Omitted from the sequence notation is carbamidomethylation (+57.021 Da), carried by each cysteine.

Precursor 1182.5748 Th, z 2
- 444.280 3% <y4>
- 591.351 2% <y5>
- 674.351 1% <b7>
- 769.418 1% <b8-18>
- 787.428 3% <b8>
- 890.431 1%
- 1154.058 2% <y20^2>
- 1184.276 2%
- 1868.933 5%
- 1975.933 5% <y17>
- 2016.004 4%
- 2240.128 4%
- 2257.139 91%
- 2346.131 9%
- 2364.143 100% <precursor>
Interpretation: GIAFPTSISVNNCVCH[Oxidation]FSPLK
Confidence: long shot, 35%
Not ruled out: none found

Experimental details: Sampled organism(s): Mus musculus. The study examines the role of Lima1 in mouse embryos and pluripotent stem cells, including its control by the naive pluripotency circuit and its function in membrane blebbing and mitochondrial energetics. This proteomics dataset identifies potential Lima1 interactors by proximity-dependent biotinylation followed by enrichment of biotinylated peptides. Sample details: treatment: proximity-dependent biotinylation of Lima1 interactors; extract: anti-biotin antibody enrichment of biotinylated peptides. Proteins were subjected to digestion with trypsin. Measurements were performed with timsTOF Pro as the instrument. The peak lists were processed by MaxQuant, which moves fragments of known charge to their 1+ m/z.